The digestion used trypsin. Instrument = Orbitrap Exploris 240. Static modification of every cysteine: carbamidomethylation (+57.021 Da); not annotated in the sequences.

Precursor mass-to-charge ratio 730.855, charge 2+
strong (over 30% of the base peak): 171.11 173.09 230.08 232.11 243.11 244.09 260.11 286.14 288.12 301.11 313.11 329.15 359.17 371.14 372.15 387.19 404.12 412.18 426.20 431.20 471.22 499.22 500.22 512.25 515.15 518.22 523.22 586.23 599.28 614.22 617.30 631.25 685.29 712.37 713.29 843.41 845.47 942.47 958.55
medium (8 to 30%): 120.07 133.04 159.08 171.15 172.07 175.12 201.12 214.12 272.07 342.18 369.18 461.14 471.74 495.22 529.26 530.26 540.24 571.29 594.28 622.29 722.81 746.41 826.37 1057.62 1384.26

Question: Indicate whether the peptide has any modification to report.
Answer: No reportable modification.

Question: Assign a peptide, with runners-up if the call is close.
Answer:
1. VAGNECVIVVNDAT, 99%

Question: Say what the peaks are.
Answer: 120.07: y1, 171.11: b2, 342.18: b4, 471.22: b5, 631.25: b6, 843.41: b8, 942.47: b9, 173.09: y2-18, 288.12: y3-18, 614.22: b6-17, 713.29: b7-17, 826.37: b8-17, 243.11: int(AGN), 301.11: int(GNE), 329.15: int(VND), 404.12: int(NEC), 461.14: int(GNEC), 133.04: C(cam) immonium

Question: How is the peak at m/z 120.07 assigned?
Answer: m/z 120.07 is y1: the last residue (T), charge 1+.